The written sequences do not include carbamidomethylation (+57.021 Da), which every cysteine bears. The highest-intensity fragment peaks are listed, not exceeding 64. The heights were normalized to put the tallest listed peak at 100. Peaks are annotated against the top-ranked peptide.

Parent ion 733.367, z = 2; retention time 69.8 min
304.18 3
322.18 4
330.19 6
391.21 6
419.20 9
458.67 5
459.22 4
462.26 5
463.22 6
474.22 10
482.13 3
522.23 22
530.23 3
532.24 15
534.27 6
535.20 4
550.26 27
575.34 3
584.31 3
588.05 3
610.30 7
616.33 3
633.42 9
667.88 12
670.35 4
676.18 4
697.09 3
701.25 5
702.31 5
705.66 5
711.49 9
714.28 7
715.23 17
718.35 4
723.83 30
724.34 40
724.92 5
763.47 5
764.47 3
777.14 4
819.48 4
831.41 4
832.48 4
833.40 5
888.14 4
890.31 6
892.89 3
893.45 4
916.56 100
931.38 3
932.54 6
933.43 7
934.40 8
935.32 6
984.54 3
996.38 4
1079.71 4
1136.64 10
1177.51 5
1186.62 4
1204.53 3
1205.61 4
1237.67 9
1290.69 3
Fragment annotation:
ion	m/z
y4	419.20
y6	633.42
y8	819.48
y9	916.56
y10	1079.71
y11	1136.64
y12	1237.67
y13++	667.88
b3	330.19
b5	550.26
b8	833.40
b9	934.40
y6-NH3	616.33
a5	522.23
b5-H2O or y5	532.24
parent-H2O++	724.34
b9 13C	935.32
What it could be: {"MPTGYPSVTLQGSK": "99%"}
Modified residues: none
Calculated monoisotopic mass: 1464.7283 Da
Organism: Prymnesium parvum
Precursor neutral mass: 1464.719 Da
Order not shown by the fragments: S7-V8, Q11-K14

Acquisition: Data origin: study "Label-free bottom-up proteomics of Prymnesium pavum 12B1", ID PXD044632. Species sampled: Prymnesium parvum. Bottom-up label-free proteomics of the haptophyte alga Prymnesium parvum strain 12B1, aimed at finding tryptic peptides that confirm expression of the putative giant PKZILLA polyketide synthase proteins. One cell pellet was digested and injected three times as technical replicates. Sample details: strain: 12B1; material: lyophilized cell pellet; extract: tryptic peptides (urea/SDS lysate). The peptides come from proteins digested with trypsin. Instrument = Orbitrap Fusion; fragmentation = CID. MS2 resolution: low (0.5 m/z tolerance).